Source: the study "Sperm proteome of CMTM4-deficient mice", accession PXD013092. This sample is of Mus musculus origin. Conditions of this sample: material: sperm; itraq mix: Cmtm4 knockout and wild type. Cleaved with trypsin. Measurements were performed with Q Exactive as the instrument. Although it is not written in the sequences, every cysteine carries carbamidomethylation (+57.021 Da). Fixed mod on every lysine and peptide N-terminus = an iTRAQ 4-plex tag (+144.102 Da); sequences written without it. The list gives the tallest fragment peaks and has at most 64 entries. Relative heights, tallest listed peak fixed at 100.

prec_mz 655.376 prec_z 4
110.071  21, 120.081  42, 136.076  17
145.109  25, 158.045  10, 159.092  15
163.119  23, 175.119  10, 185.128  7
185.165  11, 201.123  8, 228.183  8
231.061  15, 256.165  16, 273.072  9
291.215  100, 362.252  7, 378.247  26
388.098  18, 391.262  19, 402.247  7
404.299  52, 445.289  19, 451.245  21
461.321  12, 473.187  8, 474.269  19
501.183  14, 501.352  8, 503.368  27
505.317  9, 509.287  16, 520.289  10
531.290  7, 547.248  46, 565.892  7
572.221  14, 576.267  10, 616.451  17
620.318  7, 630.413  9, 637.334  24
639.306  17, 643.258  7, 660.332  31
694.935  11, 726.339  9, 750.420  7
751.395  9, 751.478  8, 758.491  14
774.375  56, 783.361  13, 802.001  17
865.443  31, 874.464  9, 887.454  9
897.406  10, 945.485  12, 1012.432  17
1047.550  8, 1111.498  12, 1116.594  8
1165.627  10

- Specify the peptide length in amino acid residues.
  A total of 19 residues.

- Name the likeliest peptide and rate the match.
  SEGELNLETLEEKEIIVIK [almost certain, 99%]

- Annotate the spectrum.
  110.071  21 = ?, 120.081  42 = ?, 136.076  17 = ?
145.109  25 = cleaved tag, 158.045  10 = ?, 159.092  15 = ?
163.119  23 = ?, 175.119  10 = ?, 185.128  7 = ?
185.165  11 = ?, 201.123  8 = ?, 228.183  8 = ?
231.061  15 = ?, 256.165  16 = ?, 273.072  9 = ?
291.215  100 = y1, 362.252  7 = ?, 378.247  26 = ?
388.098  18 = ?, 391.262  19 = ?, 402.247  7 = ?
404.299  52 = y2, 445.289  19 = ?, 451.245  21 = ?
461.321  12 = ?, 473.187  8 = ?, 474.269  19 = ?
501.183  14 = ?, 501.352  8 = ?, 503.368  27 = y3
505.317  9 = ?, 509.287  16 = ?, 520.289  10 = ?
531.290  7 = internal-EEK, 547.248  46 = b4, 565.892  7 = y7^2
572.221  14 = ?, 576.267  10 = ?, 616.451  17 = y4
620.318  7 = ?, 630.413  9 = y8^2, 637.334  24 = ?
639.306  17 = ?, 643.258  7 = ?, 660.332  31 = b5
694.935  11 = y9^2, 726.339  9 = ?, 750.420  7 = ?
751.395  9 = ?, 751.478  8 = y10^2, 758.491  14 = ?
774.375  56 = b6, 783.361  13 = ?, 802.001  17 = y11^2
865.443  31 = ?, 874.464  9 = ?, 887.454  9 = b7
897.406  10 = ?, 945.485  12 = b14^2, 1012.432  17 = ?
1047.550  8 = ?, 1111.498  12 = ?, 1116.594  8 = ?
1165.627  10 = ?